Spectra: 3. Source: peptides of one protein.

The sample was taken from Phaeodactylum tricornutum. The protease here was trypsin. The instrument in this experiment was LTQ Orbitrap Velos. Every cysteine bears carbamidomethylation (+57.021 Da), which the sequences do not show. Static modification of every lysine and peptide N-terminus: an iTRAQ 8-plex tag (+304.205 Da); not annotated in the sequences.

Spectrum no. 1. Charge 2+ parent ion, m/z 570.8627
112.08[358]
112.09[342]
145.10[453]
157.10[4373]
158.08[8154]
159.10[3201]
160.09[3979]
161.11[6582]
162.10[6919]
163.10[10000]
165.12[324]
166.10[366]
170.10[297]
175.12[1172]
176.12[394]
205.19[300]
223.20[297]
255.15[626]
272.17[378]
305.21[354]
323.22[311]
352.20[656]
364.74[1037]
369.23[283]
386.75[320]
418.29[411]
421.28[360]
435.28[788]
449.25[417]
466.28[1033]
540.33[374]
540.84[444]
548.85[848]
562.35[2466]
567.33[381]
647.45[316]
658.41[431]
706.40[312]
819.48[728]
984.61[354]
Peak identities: 175.12 y_1 +R, 272.17 y_2 +P, 369.23 y_3 +P, 466.28 y_4 +P, 567.33 y_5 +T, 418.29 b_1 +I, 386.75 b_4^2+ +RTP, 435.28 b_5^2+ +P, 255.15 y_2-17, 352.20 y_3-17, 449.25 y_4-17, 706.40 y_6-17, 658.41 b_3-17, 647.45 a_3, 562.35 p-17^2+, 112.09 imm(R-17)
Proposed sequence: IRTPPPR (near certain, 99%)

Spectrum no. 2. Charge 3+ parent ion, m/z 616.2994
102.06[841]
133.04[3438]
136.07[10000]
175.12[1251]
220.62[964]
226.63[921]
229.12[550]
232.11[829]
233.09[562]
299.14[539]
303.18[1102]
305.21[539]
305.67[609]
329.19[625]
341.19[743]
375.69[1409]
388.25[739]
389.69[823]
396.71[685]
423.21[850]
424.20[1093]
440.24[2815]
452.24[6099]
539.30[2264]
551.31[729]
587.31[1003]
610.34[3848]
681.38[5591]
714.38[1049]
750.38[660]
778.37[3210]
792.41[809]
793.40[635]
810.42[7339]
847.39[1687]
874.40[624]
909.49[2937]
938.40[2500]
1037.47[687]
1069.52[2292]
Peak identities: 175.12 y_1 +R, 303.18 y_2 +Q, 440.24 y_3 +H, 220.62 y_3^2+, 539.30 y_4 +V, 610.34 y_5 +A, 305.67 y_5^2+, 681.38 y_6 +A, 341.19 y_6^2+, 810.42 y_7 +E, 909.49 y_8 +V, 1069.52 y_9 +C, 452.24 b_1 +M[Oxidation], 778.37 b_3 +YY, 938.40 b_4 +C, 1037.47 b_5 +V, 423.21 y_3-17, 792.41 y_7-18, 793.40 y_7-17, 396.71 y_7-18^2+, 551.31 b_2-64, 714.38 b_3-64, 587.31 a_2, 750.38 a_3, 229.12 internal-VE, 102.06 imm(E), 133.04 imm(C(cam)), 136.07 imm(Y)
Proposed sequence: M[Oxidation]YYCVEAAVHQR (near certain, 99%)

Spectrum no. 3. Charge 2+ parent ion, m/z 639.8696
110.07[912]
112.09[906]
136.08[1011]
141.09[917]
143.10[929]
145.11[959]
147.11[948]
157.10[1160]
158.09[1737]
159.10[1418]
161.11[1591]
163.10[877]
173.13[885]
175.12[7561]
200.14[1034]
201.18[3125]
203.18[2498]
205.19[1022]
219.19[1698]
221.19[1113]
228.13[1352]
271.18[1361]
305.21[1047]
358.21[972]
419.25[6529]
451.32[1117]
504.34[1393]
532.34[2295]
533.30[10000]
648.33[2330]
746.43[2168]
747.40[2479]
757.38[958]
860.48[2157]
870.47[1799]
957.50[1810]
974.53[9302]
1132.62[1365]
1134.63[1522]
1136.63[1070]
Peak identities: 175.12 y_1 +R, 533.30 y_5, 648.33 y_6 +D, 747.40 y_7 +V, 860.48 y_8 +I, 419.25 b_1 +N, 532.34 b_2 +I, 746.43 b_4 +VD, 158.09 y_1-17, 271.18 y_2-17, 358.21 y_3-17, 504.34 a_2, 112.09 imm(R-17), 305.21 cleaved tag
Proposed sequence: NIVDASSLR (near certain, 99%)

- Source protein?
  40S ribosomal protein S26 (PTTT1_LOCUS31179, A0A8J9X8G4).

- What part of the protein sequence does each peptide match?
  NIVDASSLR (43-51), MYYCVEAAVHQR (71-82), IRTPPPR (94-100).

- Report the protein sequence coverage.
  That is 28 of 104 residues, so 27%.